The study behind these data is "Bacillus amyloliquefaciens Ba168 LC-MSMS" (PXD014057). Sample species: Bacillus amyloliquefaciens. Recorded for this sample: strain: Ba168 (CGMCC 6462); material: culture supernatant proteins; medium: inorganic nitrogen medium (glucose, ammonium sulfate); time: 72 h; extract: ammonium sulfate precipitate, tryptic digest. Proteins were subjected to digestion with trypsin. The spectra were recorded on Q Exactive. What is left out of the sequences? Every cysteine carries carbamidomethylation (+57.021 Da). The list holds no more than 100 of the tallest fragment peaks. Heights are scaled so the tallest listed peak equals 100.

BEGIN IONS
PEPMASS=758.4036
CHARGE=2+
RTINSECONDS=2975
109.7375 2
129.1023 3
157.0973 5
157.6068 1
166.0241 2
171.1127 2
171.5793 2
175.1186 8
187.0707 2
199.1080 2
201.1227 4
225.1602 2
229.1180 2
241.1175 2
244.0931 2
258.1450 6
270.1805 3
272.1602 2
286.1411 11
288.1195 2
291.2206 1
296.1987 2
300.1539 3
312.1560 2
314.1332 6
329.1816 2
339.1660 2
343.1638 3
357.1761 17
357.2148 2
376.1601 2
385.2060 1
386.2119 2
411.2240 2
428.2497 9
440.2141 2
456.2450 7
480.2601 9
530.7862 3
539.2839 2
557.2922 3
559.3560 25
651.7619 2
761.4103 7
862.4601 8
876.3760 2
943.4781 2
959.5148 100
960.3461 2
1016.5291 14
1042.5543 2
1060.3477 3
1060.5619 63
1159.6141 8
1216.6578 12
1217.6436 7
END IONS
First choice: ADLGVTPTSDGTIIR
Estimated confidence: confident, 99%
Alternative assignments: none close
Precursor error: -0.9 ppm | Precursor neutral mass: 1514.793 Da | Residues the ladder does not order: A1-D2, S9-D10, G11-I14
Fragment ions:
129.1023	internal-GV-CO
157.0973	internal-GV
171.1127	internal-LG
175.1186	y1
187.0707	b2
199.1080	internal-TP
201.1227	internal-VT
229.1180	internal-DL
258.1450	internal-GVT
270.1805	internal-LGV
272.1602	a3
286.1411	internal-DLG
300.1539	b3
329.1816	a4
339.1660	b4-H2O
357.1761	b4
385.2060	internal-DLGV
428.2497	a5
456.2450	b5
480.2601	y9++
530.7862	y10++
539.2839	b6-H2O
557.2922	b6
559.3560	y5
761.4103	y7
862.4601	y8
959.5148	y9
1042.5543	y10-H2O
1060.5619	y10
1216.6578	y12